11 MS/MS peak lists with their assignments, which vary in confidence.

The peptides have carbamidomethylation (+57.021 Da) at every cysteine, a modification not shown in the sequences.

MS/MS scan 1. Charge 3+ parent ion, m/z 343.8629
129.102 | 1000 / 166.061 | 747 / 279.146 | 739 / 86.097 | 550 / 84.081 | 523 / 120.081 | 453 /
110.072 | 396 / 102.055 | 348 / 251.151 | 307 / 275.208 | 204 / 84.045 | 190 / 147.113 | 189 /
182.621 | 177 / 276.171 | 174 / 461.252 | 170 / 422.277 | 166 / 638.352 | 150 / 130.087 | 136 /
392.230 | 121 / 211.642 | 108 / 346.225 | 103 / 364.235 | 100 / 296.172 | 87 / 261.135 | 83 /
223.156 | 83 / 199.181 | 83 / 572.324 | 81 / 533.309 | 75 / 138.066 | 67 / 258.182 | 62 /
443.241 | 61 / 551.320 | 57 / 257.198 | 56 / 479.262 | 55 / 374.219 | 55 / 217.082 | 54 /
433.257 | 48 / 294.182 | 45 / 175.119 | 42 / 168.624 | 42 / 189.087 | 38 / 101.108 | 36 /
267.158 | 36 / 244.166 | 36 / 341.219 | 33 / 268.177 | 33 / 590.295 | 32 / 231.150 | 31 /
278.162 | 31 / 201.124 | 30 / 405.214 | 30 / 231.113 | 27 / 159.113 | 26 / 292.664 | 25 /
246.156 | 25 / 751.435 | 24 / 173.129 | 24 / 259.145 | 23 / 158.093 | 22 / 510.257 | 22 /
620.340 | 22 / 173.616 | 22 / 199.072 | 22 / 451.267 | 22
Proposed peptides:
1. IIN[+0.9840]HEFKK, 99%
Error: +1.3 ppm
Order not shown by the fragments: I1-H4
Annotated peaks: y(1)-18 = 129.102, Imm-L/I = 86.097, Imm-K-17 = 84.081, Imm-F = 120.081, Imm-H = 110.072, Imm-E = 102.055, y(2) = 275.208, Imm-E-18 = 84.045, y(1) = 147.113, b(4)-18 = 461.252, y(3) = 422.277, y(1)-17 = 130.087, y(3)^2+ = 211.642, a(2) = 199.181, y(4)-18 = 533.309, y(2)-17 = 258.182, y(4) = 551.320, y(2)-18 = 257.198, b(4) = 479.262, Imm-K = 101.108, y(4)-18^2+ = 267.158, b(5)-18 = 590.295, int(EFK) = 405.214, a(4) = 451.267

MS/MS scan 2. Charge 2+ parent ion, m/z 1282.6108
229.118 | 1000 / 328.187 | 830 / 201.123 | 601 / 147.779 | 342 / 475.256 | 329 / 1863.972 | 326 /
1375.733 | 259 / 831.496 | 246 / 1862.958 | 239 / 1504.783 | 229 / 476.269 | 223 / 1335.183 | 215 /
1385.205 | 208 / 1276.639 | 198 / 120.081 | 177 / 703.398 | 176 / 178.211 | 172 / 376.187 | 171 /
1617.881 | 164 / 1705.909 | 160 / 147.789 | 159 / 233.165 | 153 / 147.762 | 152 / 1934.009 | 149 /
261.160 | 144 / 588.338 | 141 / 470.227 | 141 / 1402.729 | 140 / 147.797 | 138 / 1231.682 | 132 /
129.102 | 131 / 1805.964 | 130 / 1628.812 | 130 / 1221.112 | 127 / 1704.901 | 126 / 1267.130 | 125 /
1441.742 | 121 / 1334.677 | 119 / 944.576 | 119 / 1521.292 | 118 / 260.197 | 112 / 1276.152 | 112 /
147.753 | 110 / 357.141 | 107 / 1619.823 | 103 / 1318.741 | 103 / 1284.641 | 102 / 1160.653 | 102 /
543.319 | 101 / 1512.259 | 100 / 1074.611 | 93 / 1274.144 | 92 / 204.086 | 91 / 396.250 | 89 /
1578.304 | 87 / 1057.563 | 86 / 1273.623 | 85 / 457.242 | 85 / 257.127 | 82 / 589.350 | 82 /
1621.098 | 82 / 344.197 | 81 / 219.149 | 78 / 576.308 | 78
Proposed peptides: unassigned

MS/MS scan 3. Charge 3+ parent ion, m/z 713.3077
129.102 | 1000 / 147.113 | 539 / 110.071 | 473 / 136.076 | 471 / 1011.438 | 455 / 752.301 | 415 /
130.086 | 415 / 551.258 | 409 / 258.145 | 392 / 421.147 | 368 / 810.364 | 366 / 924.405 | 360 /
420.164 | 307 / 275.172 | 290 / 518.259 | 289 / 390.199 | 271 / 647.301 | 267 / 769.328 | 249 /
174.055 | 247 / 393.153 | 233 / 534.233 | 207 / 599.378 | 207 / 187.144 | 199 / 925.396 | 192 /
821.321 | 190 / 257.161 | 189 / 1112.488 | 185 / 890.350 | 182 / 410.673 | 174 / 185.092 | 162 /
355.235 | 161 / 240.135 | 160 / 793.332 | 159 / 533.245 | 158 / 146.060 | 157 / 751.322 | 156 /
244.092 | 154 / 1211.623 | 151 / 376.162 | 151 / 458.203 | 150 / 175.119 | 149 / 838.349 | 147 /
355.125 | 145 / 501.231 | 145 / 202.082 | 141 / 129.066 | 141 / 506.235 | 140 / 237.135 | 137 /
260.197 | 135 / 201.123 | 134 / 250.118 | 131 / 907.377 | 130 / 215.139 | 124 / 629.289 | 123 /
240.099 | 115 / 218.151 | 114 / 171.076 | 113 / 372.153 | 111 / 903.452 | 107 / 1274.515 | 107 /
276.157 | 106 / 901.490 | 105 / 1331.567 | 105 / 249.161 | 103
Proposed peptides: no reliable match

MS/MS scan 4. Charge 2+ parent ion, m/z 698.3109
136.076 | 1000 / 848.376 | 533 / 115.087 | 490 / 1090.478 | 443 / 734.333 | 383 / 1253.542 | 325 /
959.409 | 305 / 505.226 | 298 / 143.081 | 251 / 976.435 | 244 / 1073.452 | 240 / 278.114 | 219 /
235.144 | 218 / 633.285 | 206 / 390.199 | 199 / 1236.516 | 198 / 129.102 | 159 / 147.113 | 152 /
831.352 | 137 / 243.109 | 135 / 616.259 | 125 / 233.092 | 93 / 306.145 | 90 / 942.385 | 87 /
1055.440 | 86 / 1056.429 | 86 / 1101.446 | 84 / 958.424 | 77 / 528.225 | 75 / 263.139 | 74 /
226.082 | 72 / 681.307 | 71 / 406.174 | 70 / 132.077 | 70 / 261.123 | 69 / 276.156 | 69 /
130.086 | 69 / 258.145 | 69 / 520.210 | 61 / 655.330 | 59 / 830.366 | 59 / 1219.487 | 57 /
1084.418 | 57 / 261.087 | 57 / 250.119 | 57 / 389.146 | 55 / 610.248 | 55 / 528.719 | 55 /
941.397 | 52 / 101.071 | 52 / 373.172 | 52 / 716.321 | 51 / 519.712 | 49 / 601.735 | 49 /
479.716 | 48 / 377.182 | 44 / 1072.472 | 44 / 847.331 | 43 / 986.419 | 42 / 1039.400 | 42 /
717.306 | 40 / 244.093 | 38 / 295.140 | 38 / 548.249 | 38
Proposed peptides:
1. [+42.0106]-VYNQNTQDNEK isolated at M+1, 90%
Order not shown by the fragments: none
Annotated peaks: Imm-Y = 136.076, y(7) = 848.376, y(9) = 1090.478, y(6) = 734.333, y(10) = 1253.542, y(8)-17 = 959.409, y(4) = 505.226, y(8) = 976.435, y(9)-17 = 1073.452, int(YN) = 278.114, y(5) = 633.285, y(3) = 390.199, y(10)-17 = 1236.516, y(1)-18 = 129.102, y(1) = 147.113, y(7)-17 = 831.352, int(NQ) = 243.109, y(5)-17 = 616.259, y(8)-18 = 958.424, int(YNQ) = 406.174, y(2) = 276.156, y(1)-17 = 130.086, y(2)-18 = 258.145, int(YNQN) = 520.210, y(7)-18 = 830.366, int(YN-28) = 250.119, Imm-Q = 101.071, y(3)-17 = 373.172, y(6)-18 = 716.321, y(8)-18^2+ = 479.716, y(9)-18 = 1072.472, y(6)-17 = 717.306, int(QD) = 244.093

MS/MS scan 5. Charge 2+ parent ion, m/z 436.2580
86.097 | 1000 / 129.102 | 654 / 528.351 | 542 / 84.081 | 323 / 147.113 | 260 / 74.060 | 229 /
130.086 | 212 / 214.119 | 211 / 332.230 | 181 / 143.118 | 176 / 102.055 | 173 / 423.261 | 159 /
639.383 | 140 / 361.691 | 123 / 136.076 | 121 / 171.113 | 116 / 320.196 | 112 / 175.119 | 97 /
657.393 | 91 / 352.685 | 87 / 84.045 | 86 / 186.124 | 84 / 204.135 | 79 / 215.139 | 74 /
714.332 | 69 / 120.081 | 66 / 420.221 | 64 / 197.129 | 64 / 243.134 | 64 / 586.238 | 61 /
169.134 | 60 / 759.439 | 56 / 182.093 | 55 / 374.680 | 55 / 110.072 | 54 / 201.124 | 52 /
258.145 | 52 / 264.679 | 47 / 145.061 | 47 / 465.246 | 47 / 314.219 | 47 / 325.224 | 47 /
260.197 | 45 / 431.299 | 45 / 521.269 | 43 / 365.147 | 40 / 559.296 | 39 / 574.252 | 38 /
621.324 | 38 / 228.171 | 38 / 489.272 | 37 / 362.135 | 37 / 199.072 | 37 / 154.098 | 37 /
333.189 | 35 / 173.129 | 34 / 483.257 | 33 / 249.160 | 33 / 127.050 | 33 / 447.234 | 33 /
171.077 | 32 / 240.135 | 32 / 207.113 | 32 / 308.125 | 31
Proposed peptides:
1. [+42.0106]-GLEPVKGK isolated at M+2, 90%
Order not shown by the fragments: G1-L2
Annotated peaks: Imm-L/I = 86.097, y(1)-18 = 129.102, y(5) = 528.351, Imm-K-17 = 84.081, y(1) = 147.113, y(1)-17 = 130.086, y(3) = 332.230, Imm-E = 102.055, y(6)-18 = 639.383, y(6)-18^2+ = 320.196, y(6) = 657.393, Imm-E-18 = 84.045, y(2)-18 = 186.124, y(2) = 204.135, y(5)^2+ = 264.679, y(3)-18 = 314.219, int(PVK) = 325.224, y(4) = 431.299

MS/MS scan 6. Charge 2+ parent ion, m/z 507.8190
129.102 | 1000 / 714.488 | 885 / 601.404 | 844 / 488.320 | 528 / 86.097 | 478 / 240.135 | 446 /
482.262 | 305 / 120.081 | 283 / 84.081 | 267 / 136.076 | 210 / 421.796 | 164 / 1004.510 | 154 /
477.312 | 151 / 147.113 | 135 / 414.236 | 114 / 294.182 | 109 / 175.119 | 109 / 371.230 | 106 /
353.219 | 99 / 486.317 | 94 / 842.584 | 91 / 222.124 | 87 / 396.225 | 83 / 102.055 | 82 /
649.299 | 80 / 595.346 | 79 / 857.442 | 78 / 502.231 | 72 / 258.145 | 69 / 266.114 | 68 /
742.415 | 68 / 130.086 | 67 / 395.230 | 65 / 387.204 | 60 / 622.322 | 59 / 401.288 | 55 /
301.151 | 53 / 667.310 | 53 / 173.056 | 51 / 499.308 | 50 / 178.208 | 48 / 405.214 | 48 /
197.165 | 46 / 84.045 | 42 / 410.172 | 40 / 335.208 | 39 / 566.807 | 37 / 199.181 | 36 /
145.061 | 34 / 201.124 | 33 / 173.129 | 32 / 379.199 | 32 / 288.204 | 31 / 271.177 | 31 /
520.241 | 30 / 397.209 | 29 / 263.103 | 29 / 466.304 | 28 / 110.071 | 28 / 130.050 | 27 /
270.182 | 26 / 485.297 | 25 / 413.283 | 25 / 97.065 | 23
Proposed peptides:
1. [+42.0106]-EKLISLIR isolated at M+1, 90%
Order not shown by the fragments: none
Annotated peaks: y(6) = 714.488, y(5) = 601.404, y(4) = 488.320, Imm-L/I = 86.097, Imm-K-17 = 84.081, y(7)^2+ = 421.796, y(1) = 175.119, y(7) = 842.584, Imm-E = 102.055, b(5)-18 = 595.346, b(3)-18 = 395.230, y(3) = 401.288, Imm-E-18 = 84.045, int(IS) = 201.124, int(IS-28) = 173.129, y(2) = 288.204, y(2)-17 = 271.177, y(7)-17^2+ = 413.283

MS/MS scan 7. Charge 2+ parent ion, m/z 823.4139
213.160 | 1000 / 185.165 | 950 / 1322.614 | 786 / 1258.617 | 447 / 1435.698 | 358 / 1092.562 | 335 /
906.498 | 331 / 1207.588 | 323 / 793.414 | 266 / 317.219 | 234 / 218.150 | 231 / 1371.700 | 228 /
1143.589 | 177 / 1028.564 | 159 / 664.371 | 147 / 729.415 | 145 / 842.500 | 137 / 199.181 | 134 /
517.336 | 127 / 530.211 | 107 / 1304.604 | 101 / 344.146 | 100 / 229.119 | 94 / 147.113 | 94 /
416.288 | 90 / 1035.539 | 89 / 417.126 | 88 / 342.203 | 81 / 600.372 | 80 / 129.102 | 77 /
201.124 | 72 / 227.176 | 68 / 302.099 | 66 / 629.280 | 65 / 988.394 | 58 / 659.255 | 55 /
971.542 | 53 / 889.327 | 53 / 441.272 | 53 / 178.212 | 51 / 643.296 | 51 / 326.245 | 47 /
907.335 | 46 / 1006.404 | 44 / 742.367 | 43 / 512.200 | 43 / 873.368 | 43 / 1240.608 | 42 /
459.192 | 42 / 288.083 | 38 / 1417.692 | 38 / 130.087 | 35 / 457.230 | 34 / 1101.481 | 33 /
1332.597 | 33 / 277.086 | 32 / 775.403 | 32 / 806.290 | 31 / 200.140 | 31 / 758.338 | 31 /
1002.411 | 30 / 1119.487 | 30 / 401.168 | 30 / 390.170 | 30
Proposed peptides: no confident match

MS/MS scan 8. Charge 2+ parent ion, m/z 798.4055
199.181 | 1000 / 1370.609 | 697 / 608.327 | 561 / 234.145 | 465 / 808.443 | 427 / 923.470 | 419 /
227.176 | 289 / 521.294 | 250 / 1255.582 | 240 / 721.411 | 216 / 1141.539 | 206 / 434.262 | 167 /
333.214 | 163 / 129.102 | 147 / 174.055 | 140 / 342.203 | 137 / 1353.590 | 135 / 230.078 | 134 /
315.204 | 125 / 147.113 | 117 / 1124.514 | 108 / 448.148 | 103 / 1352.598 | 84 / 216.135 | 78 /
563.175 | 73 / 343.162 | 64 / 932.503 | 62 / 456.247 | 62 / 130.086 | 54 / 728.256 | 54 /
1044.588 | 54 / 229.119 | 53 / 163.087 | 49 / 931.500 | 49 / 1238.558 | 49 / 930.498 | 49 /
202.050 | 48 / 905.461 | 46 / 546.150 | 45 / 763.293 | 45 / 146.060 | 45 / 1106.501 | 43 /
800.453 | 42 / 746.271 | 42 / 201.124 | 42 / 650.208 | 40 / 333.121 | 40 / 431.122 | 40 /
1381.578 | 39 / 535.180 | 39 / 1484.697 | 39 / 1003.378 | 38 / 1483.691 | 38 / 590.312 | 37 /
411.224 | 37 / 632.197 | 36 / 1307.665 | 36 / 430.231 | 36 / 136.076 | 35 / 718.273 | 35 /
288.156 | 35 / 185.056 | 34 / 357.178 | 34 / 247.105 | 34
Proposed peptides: no confident match

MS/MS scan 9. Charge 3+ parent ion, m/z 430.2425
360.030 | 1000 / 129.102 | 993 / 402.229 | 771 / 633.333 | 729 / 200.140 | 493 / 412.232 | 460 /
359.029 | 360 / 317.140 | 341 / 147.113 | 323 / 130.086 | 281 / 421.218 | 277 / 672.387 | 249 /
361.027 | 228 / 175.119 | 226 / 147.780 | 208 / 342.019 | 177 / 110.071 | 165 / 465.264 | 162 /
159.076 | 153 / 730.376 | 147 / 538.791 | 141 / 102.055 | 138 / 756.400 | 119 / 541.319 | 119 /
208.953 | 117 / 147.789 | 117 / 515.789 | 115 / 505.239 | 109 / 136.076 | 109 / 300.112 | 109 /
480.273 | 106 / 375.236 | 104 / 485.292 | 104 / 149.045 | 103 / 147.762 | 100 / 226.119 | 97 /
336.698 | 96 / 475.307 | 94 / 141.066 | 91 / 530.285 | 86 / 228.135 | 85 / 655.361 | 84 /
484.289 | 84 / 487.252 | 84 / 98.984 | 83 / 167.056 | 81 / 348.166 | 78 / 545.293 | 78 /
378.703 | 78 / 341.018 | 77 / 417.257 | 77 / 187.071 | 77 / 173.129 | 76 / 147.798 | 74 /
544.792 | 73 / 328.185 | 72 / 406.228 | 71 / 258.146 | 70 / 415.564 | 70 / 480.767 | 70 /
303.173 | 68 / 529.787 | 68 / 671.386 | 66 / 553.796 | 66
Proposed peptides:
1. [+42.0106]-RNVFIVSADPK isolated at M+1, 98%
Order not shown by the fragments: N2-V3, F4-I5, V6-A8, D9-P10
Annotated peaks: y(1)-18 = 129.102, b(3) = 412.232, y(1) = 147.113, y(1)-17 = 130.086, b(5) = 672.387, b(8)^2+ = 465.264, b(5)^2+ = 336.698, b(5)-17 = 655.361, y(10)^2+ = 545.293, b(5)-17^2+ = 328.185

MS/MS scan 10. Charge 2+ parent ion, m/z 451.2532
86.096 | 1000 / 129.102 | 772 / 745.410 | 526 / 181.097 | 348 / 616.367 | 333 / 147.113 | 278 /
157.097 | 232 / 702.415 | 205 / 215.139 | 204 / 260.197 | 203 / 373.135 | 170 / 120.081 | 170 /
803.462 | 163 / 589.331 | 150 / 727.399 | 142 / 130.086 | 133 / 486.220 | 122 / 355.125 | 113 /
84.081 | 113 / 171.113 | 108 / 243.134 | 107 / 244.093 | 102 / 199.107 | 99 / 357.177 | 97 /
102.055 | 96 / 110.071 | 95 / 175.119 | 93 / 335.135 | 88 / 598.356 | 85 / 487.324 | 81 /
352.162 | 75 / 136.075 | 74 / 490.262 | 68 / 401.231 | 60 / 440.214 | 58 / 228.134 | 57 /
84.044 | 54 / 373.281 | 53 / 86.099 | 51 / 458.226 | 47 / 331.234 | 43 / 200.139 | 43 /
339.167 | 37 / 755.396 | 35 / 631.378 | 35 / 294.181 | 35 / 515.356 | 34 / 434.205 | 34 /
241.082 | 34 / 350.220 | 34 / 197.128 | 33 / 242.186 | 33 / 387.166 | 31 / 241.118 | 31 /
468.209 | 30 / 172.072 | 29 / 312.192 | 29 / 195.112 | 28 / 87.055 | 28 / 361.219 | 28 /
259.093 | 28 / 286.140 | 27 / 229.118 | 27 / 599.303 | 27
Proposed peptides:
1. [+42.0106]-LEENILK isolated at M+1, 90%
Order not shown by the fragments: none
Annotated peaks: Imm-L/I = 86.096, y(1)-18 = 129.102, y(6) = 745.410, y(5) = 616.367, y(1) = 147.113, y(2) = 260.197, int(EEN) = 373.135, y(6)-18 = 727.399, y(1)-17 = 130.086, int(EENI) = 486.220, int(EEN-18) = 355.125, Imm-K-17 = 84.081, int(ENI) = 357.177, Imm-E = 102.055, y(5)-18 = 598.356, y(4) = 487.324, Imm-E-18 = 84.044, y(3) = 373.281, int(ENI-18) = 339.167, y(2)-18 = 242.186, Imm-N = 87.055

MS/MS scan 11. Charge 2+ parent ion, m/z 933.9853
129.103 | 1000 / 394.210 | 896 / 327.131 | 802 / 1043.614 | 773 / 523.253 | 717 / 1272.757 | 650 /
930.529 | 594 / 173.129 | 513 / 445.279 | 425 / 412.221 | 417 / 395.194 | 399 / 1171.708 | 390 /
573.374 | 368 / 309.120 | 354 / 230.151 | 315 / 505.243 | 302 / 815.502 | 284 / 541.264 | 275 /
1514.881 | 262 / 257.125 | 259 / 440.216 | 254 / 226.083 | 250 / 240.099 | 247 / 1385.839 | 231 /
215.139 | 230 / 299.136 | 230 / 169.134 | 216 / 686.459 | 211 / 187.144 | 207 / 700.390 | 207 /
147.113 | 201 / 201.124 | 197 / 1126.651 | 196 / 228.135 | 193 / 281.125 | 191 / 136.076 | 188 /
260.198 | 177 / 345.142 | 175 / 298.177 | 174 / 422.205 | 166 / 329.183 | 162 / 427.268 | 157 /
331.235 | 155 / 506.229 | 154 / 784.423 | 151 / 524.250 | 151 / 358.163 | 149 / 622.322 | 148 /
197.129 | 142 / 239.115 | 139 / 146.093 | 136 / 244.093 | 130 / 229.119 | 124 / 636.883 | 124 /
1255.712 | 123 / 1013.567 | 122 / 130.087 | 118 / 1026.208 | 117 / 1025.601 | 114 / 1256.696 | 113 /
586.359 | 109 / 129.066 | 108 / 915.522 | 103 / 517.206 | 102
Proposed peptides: no peptide assigned

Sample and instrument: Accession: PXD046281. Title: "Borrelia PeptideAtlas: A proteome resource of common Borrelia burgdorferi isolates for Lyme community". The material is from Borreliella burgdorferi. Proteome resource for common Borrelia burgdorferi isolates, built from total proteome, secretome and membrane proteome datasets of laboratory and infective isolates grown under different conditions. These runs cover B31 in stationary phase, surface-biotinylated membrane proteome of B31-5A4, and a high pH fractionated total proteome of B31-5A4. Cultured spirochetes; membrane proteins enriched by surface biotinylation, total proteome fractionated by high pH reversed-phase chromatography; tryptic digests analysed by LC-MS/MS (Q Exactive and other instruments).